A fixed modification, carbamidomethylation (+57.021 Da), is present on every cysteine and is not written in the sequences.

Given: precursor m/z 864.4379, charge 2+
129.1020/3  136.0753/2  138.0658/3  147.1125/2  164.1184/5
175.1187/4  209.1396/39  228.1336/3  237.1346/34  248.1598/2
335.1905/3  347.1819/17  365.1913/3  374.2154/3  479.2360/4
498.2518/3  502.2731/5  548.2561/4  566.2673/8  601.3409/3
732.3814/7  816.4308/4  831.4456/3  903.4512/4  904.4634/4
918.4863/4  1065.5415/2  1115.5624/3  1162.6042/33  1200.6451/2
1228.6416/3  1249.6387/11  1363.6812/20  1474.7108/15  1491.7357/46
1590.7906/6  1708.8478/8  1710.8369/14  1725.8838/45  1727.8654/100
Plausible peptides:
- HVQNSPFSVMVQAQR, 99%
Monoisotopic mass: 1726.8573 Da
Mass error: +2.3 ppm
Explained intensity: 77%
Cleavages seen: 13 of 14
From protein: Calponin-homology (CH) domain-containing protein (NEMVEDRAFT_v1g239614, A7RNL3)
Measured neutral mass: 1726.861 Da
Residues the ladder does not order: A13-Q14
Assigned peaks: 175.1187 = y1, 209.1396 = a2, 228.1336 = internal VQ, 237.1346 = b2, 347.1819 = b3-H2O, 365.1913 = b3, 374.2154 = y3, 479.2360 = b4, 502.2731 = y4, 548.2561 = b5-H2O, 566.2673 = b5, 601.3409 = y5, 732.3814 = y6, 831.4456 = y7, 918.4863 = y8, 1065.5415 = y9, 1162.6042 = y10, 1249.6387 = y11, 1363.6812 = y12, 1474.7108 = y13-NH3, 1491.7357 = y13, 1590.7906 = y14, 1727.8654 = precursor

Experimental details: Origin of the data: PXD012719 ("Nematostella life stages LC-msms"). Sample origin: Nematostella vectensis. The digestion used trypsin. Spectrometer: Q Exactive. The peak lists were processed by MaxQuant, which moves fragments of known charge to their 1+ m/z.